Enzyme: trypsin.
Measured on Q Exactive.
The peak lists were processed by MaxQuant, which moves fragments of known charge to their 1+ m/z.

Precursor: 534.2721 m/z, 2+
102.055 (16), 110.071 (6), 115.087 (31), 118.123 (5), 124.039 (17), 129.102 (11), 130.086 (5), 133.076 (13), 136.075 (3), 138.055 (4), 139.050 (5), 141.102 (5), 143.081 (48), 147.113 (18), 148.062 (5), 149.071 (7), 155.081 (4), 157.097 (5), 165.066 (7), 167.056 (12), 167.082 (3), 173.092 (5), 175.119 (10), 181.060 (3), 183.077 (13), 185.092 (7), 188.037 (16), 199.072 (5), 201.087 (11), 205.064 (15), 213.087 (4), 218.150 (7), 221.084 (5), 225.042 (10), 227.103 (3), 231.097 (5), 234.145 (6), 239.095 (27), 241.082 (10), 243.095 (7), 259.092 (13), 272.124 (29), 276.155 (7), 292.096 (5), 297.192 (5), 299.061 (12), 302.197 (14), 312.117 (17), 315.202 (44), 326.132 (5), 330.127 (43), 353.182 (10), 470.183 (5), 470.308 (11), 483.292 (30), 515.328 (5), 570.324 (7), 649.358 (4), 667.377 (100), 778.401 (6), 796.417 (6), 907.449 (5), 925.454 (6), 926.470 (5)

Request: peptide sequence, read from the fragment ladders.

Precursor m/z 534.2721, charge 2+, neutral mass 1066.530 Da.

Start at 19.018 (water plus a proton) and follow the y series from the C-terminus:
y1 147.113: +128.095 = K
y2 218.150: +71.037 = A
y3 315.202: +97.052 = P
y5 483.292: +168.090 = a gap consistent with A + P
y6 570.324: +87.032 = S
y7 667.377: +97.053 = P
y8 796.417: +129.040 = E
y9 925.454: +129.037 = E
From the last y ion to the whole peptide (MH+): 142.08 = a mass that would fit A + A

The b series is read from the N-terminus and starts from a proton (1.007):
b2 143.081: +142.074 = a mass that would fit A + A
b3 272.124: +129.043 = E

Together the steps give [gap 142.074]EEPS[gap 168.090]PAK, with each open stretch written as its mass.

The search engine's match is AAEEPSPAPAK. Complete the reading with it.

AA accounts for the 142.074 gap (calc. 142.074).
PA accounts for the 168.090 gap (calc. 168.090).
The peptide's calculated mass is 1066.529 Da.

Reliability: very high
Ion assignments: y7 667.377, b2 143.081, y3 315.202, internal AEE 330.127, a2 115.087, y5 483.292, b3 272.124, y1 147.113, internal AEE-H2O 312.117, imm. E 102.055, internal EE 259.092, internal AE-H2O 183.077, internal AE 201.087, y1-H2O 129.102, internal EE-H2O 241.082, internal PSPA 353.182, internal PS 185.092, y6 570.324, y2 218.150, y8 796.417, y9 925.454, y8-H2O 778.401, internal PS-CO 157.097, internal EE-CO 231.097, internal AE-CO 173.092, y3-H2O 297.192, y1-NH3 130.086, y9-H2O 907.449, internal PS-H2O 167.082, internal EP 227.103